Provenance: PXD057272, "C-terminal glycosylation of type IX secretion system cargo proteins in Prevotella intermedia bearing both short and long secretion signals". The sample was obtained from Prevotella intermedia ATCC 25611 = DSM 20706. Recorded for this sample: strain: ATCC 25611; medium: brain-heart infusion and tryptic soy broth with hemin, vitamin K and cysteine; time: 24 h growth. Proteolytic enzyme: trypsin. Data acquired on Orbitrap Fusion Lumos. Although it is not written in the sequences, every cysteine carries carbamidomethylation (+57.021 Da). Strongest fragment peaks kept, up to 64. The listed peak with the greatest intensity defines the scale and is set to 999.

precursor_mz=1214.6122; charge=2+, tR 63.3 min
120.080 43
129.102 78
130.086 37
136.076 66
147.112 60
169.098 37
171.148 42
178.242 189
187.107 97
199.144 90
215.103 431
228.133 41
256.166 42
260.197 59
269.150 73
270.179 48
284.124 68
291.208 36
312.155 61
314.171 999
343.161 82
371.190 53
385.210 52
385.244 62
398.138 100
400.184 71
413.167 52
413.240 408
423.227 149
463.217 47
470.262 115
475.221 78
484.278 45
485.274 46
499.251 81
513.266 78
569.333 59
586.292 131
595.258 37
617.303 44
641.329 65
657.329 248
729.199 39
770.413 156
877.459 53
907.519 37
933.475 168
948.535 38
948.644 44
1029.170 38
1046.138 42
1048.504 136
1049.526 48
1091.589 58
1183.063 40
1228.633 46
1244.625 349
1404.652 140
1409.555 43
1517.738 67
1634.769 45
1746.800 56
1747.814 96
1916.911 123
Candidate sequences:
* DVVVVGINDLCPVDYLAYM[Dioxidation]LK, probability 90%
PTMs: dioxidation on M19
Calculated monoisotopic mass: 2427.2066 Da
Mass error: +1.3 ppm
Bond coverage: 17 of 20
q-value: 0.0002
Assigned peaks:
120.080 43 ?
129.102 78 y1-H2O
130.086 37 y1-NH3
136.076 66 Imm-Y
147.112 60 y1
169.098 37 ?
171.148 42 internal VV-CO
178.242 189 ?
187.107 97 a2
199.144 90 internal VV
215.103 431 b2
228.133 41 internal IN
256.166 42 internal VVG
260.197 59 y2
269.150 73 ?
270.179 48 internal VGI
284.124 68 ?
291.208 36 ?
312.155 61 internal PVD
314.171 999 b3
343.161 82 internal IND
371.190 53 ?
385.210 52 ?
385.244 62 a4
398.138 100 internal AYM[Dioxidation]
400.184 71 internal GIND
413.167 52 ?
413.240 408 b4
423.227 149 y3
463.217 47 internal DYLA
470.262 115 ?
475.221 78 internal PVDY
484.278 45 ?
485.274 46 ?
499.251 81 ?
513.266 78 ?
569.333 59 b6
586.292 131 y4
595.258 37 ?
617.303 44 ?
641.329 65 ?
657.329 248 y5
729.199 39 ?
770.413 156 y6
877.459 53 ?
907.519 37 ?
933.475 168 y7
948.535 38 ?
948.644 44 ?
1029.170 38 ?
1046.138 42 ?
1048.504 136 y8
1049.526 48 ?
1091.589 58 ?
1183.063 40 ?
1228.633 46 ?
1244.625 349 y10
1404.652 140 y11
1409.555 43 ?
1517.738 67 y12
1634.769 45 ?
1746.800 56 y14
1747.814 96 y14 iso1
1916.911 123 y16